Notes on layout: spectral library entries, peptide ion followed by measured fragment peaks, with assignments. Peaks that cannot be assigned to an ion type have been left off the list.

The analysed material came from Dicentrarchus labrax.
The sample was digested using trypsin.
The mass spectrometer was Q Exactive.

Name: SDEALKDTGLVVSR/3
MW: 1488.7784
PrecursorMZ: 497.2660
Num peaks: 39
158.092 9 y1-NH3
171.149 12 int(VV-CO)
175.071 32 a2
175.119 35 y1
187.107 5 int(VS)
199.144 6 int(VV)
201.087 13 int(EA)
203.066 44 b2
217.081 6 int(DT)
242.186 7 int(LK)
244.129 5 int(KD)
245.077 12 int(DE)
245.124 17 y2-NH3
262.151 37 y2
314.098 5 b3-H2O
316.113 9 int(DEA)
332.108 12 b3
343.208 6 y3-H2O
344.193 4 y3-NH3
361.219 100 y3
385.135 4 b4-H2O
402.197 5 int(KDTG)
403.146 15 b4
428.249 4 int(ALKD)
460.287 91 y4
487.784 16 y9++
516.232 4 b5
544.326 4 y10++
573.371 11 y5
630.393 23 y6
635.359 8 y12-H2O++
644.367 10 y12++
731.440 28 y7
828.455 7 y8-H2O
846.466 48 y8
899.409 4 b9-H2O
917.419 15 b9
974.560 12 y9
1030.504 4 b10
Match confidence: confident

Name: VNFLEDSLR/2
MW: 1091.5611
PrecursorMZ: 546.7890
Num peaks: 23
84.045 8 imm E-H2O
86.097 100 imm L/I
87.056 7 imm N
102.055 4 imm E
120.081 46 imm F
158.092 5 y1-NH3
175.119 25 y1
186.124 9 a2
197.092 19 b2-NH3
214.118 74 b2
233.165 12 int(FL-CO)
234.124 15 int(NF-CO)
243.134 4 int(LE)
261.160 6 int(FL)
262.119 4 int(NF)
361.187 15 b3
375.235 24 y3
490.262 21 y4
601.291 6 y5-H2O
619.304 58 y5
732.388 39 y6
879.457 29 y7
993.492 6 y8
Match confidence: confident

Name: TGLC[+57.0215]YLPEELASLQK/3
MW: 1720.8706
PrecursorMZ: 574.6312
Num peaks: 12
129.102 85 y1-H2O
130.086 88 y1-NH3
136.075 96 imm Y
147.113 100 y1
258.145 41 y2-NH3
356.145 56 int(PEE)
388.257 39 y3
432.188 44 b4
475.288 48 y4
546.323 63 y5
659.408 67 y6
708.333 53 b6
Match confidence: confident